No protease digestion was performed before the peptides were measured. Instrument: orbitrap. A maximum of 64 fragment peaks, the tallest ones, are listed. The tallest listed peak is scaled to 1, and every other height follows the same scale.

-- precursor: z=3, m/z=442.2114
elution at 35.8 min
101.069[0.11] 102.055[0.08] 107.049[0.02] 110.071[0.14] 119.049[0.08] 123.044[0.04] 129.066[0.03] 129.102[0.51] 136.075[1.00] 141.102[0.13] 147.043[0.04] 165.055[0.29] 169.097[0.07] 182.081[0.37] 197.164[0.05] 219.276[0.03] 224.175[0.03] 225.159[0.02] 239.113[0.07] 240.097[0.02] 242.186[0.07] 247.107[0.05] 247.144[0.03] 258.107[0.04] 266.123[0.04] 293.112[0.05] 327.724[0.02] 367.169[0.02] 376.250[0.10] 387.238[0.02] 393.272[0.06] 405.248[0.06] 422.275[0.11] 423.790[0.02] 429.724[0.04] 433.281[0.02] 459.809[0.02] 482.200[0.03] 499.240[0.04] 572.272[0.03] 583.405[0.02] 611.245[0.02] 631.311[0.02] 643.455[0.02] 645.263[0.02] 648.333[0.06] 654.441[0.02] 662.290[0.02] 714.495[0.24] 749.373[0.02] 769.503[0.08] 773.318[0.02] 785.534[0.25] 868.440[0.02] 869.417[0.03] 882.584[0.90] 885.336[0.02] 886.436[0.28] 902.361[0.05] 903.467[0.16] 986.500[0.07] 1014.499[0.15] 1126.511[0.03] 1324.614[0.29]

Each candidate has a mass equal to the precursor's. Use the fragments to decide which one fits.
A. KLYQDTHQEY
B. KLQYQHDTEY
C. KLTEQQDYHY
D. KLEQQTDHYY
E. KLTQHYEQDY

A, KLYQDTHQEY. Matching b and y ions: 8 for A, 4 for B, 4 for C, 4 for D and 3 for E.

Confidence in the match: near certain, 99%
Peaks accounted for:
136.075 → immonium Y
182.081 → y1
1324.614 → p
886.436 → b7
1014.499 → b8
110.071 → immonium H
102.055 → immonium E
986.500 → a8
242.186 → b2
405.248 → b3
648.333 → b5
293.112 → y2-H2O
902.361 → y7-H2O
499.240 → b8-NH3^2+
1126.511 → b9-NH3
572.272 → b9^2+
482.200 → int(QDTH)
224.175 → b2-H2O
869.417 → b7-NH3
868.440 → b7-H2O
749.373 → b6
367.169 → int(THQ)
225.159 → b2-NH3
631.311 → b5-NH3
387.238 → b3-H2O